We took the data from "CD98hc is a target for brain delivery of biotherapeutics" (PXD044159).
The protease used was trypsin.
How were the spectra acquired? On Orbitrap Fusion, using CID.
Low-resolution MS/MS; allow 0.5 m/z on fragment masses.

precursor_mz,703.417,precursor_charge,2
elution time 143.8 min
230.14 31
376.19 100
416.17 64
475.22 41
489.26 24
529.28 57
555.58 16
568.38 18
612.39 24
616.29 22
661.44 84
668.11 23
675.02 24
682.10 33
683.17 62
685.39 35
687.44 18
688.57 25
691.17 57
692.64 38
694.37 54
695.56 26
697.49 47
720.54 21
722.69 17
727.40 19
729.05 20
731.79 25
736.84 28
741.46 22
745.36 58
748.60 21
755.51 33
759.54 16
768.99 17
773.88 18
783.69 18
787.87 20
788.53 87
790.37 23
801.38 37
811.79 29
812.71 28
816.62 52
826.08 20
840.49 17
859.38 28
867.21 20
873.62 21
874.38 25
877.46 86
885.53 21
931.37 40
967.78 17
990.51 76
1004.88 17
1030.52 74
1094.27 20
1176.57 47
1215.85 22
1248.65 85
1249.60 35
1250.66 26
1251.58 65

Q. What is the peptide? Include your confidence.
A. [+229.1629]-WLSEWVK[+229.1629]
Match confidence: 99%

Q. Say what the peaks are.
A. y1 = 376.19, y5 = 877.46, y3 = 661.44, y6 = 990.51, b6 = 1030.52, b1 = 416.17, b4 = 745.36, b2 = 529.28, p-H2O 2+ = 694.37, y2 = 475.22, b5 = 931.37, y5-H2O = 859.38, y4 = 790.37, b3 = 616.29, b4-H2O = 727.40